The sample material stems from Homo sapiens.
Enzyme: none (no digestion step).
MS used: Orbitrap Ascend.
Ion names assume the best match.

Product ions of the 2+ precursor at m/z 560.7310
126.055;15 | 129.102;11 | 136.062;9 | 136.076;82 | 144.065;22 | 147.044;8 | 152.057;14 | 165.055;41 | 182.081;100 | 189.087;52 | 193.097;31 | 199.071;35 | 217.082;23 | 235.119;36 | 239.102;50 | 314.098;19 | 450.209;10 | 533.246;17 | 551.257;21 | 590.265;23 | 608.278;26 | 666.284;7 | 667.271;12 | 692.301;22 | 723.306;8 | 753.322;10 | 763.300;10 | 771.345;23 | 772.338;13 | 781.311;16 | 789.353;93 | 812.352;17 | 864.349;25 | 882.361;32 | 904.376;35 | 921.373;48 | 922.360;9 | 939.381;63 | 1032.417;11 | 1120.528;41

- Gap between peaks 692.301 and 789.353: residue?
  Measured gap 97.052 versus residue mass 97.053: a match to proline (P).

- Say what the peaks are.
  182.081 -> y1 +Y, 239.102 -> y2 +G, 692.301 -> y6, 789.353 -> y7 +P, 904.376 -> y8 +D, 217.082 -> b2 +DT, 667.271 -> b6, 781.311 -> b7 +N, 882.361 -> b8 +T, 939.381 -> b9 +G, 771.345 -> y7-H2O, 199.071 -> b2-H2O, 314.098 -> b3-H2O, 763.300 -> b7-H2O, 864.349 -> b8-H2O, 921.373 -> b9-H2O, 922.360 -> b9-NH3, 189.087 -> a2, 753.322 -> a7, 235.119 -> internal PH, 450.209 -> internal PHTN, 551.257 -> internal PHTNT, 608.278 -> internal PHTNTG, 136.076 -> immonium Y

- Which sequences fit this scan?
  #1 DTDPHTNTGY	0.99

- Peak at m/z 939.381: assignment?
  That's b9 at m/z 939.381, in other words the first 9 residues (DTDPHTNTG), charge 1+.

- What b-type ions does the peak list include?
  b2, b6, b7, b8 and b9.